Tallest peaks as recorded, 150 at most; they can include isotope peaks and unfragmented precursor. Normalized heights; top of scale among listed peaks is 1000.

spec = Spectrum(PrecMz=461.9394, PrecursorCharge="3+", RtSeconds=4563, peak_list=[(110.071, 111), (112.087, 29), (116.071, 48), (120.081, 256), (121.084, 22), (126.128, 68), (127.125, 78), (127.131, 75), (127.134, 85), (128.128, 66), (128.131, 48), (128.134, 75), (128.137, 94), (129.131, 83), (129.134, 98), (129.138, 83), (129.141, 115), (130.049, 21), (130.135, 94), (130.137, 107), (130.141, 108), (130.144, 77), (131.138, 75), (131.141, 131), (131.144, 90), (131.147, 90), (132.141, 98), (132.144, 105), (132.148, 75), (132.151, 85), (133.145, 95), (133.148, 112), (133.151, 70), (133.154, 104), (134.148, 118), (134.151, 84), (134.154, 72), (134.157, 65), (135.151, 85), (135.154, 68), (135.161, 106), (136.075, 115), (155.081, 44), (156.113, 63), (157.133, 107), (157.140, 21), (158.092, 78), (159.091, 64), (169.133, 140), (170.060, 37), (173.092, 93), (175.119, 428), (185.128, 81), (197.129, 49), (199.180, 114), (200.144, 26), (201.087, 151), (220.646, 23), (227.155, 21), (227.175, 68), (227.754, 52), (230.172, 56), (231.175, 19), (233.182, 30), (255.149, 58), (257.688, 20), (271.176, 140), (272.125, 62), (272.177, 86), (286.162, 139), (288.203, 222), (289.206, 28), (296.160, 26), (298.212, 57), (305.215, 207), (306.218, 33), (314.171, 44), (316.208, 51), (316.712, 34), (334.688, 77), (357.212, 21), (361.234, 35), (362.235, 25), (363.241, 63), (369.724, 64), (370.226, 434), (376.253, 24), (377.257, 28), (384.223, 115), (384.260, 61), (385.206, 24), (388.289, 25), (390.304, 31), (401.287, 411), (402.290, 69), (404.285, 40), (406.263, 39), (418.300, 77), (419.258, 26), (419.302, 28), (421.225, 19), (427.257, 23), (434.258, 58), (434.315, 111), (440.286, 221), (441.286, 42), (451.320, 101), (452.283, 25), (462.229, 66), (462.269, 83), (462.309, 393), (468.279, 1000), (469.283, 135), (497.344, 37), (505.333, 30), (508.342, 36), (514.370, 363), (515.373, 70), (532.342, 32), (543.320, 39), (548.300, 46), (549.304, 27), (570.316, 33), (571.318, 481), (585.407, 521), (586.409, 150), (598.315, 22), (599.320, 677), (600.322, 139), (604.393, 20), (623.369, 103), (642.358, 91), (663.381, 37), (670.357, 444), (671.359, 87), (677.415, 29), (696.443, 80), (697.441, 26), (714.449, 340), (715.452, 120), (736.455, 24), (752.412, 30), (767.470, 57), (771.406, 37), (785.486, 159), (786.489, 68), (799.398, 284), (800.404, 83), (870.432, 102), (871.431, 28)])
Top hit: [TMTpro]-YMAEALLLR
Reliability: 99%
Mods: a TMTpro tag on the N-terminus | Bonds covered: 8 of 8 | Protein match: Mitochondrial import receptor subunit TOM70 (TOMM70, O94826) | Residues: 327-335 | Species: Homo sapiens
Peaks accounted for:
y1: 175.119
y2: 288.203
y3: 401.287
y4: 514.370
y4²⁺: 257.688
y5: 585.407
y6: 714.449
y7: 785.486
b1: 468.279
b2: 599.320
b3: 670.357
b4: 799.398
b5: 870.432
y1-NH3: 158.092
y2-NH3: 271.176
y3-NH3: 384.260
y4-NH3: 497.344
y6-H2O: 696.443
y7-H2O: 767.470
a1: 440.286
a2: 571.318
a3: 642.358
a4: 771.406
internal AL-CO: 157.133
internal AE-CO: 173.092
internal AL: 185.128
internal LL-CO: 199.180
internal AE: 201.087
internal LL: 227.175
internal AEA: 272.125
internal EAL-H2O: 296.160
internal ALL: 298.212
internal EAL: 314.171
internal AEAL: 385.206
internal EALL: 427.257
R-NH3 immonium: 112.087
Y immonium: 136.075
tag ion: 305.215
tag reporter: 126.128
tag reporter: 127.125
tag reporter: 127.131
tag reporter: 127.134
tag reporter: 128.128
tag reporter: 128.131
tag reporter: 128.134
tag reporter: 128.137
tag reporter: 129.131
tag reporter: 129.134
tag reporter: 129.138
tag reporter: 129.141
tag reporter: 130.135
tag reporter: 130.137
tag reporter: 130.141
tag reporter: 130.144
tag reporter: 131.138
tag reporter: 131.141
tag reporter: 131.144
tag reporter: 131.147
tag reporter: 132.141
tag reporter: 132.144
tag reporter: 132.148
tag reporter: 132.151
tag reporter: 133.145
tag reporter: 133.148
tag reporter: 133.151
tag reporter: 133.154
tag reporter: 134.148
tag reporter: 134.151
tag reporter: 134.154
tag reporter: 134.157
tag reporter: 135.151
tag reporter: 135.154
tag reporter: 135.161
y2 13C: 289.206
tag ion 13C: 306.218
y3 13C: 402.290
a1 13C: 441.286
b1 13C: 469.283
y4 13C: 515.373
y5 13C: 586.409
b2 13C: 600.322
b3 13C: 671.359
y6-H2O 13C: 697.441
y6 13C: 715.452
y7 13C: 786.489
b4 13C: 800.404
b5 13C: 871.431

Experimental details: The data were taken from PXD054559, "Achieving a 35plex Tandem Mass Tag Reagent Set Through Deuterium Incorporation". Organism: Homo sapiens. Recorded for this sample: material: cells. Protease: trypsin. The method of fragmentation was HCD.